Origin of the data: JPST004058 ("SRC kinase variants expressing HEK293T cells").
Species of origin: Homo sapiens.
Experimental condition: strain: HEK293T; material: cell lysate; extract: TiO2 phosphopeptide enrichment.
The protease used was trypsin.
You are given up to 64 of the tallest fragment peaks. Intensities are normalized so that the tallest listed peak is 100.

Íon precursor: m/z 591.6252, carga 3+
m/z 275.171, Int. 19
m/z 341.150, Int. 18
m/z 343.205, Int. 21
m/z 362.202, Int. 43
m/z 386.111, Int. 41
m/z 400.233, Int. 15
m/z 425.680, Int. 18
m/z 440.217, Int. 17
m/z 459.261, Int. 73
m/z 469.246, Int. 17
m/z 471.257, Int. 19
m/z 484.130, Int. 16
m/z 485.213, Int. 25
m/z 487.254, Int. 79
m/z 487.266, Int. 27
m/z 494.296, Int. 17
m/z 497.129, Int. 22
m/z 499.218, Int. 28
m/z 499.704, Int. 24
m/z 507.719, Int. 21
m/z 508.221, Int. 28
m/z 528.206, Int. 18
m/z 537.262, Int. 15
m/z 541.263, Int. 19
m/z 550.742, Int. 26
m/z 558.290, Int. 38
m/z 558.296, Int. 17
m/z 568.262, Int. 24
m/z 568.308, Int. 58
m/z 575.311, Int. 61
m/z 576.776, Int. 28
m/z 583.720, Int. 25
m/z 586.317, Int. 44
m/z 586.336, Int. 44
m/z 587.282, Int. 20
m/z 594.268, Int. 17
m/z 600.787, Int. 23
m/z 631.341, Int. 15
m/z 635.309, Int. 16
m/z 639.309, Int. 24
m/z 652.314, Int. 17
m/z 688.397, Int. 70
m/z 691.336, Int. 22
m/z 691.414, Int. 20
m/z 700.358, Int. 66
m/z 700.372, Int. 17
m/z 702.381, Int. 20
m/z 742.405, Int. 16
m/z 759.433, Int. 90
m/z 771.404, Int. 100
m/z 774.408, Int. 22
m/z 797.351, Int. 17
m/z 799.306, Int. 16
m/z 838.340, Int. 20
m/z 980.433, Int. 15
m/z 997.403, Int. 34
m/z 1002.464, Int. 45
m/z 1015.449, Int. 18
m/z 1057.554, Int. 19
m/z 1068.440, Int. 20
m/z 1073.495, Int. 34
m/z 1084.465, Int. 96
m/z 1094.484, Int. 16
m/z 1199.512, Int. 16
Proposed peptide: KVDGSVNAY(+79.97)AINVSQK (0.99)
Mods: phosphorylation on Y9
Formula: C73H122N21O28P
Monoisotopic mass: 1771.8506 Da
Matched intensity: 49%
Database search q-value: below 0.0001
Taxon: Homo sapiens
Neutral mass: 1771.854 Da
Ion assignments: 275.17 y2, 362.20 y3, 386.11 internal AY(+79.97)A, 469.25 b5-H2O, 487.25 b5, 507.72 b9(2+), 537.26 y9(2+), 558.29 y5-NH3, 568.31 b6-H2O, 575.31 y5, 586.32 b6, 594.27 y10(2+), 635.31 y11-NH3(2+), 688.40 y6, 700.36 b7, 742.41 y7-NH3, 759.43 y7, 771.40 b8, 997.40 b9-NH3, 1002.46 y8, 1068.44 b10-NH3, 1073.50 y9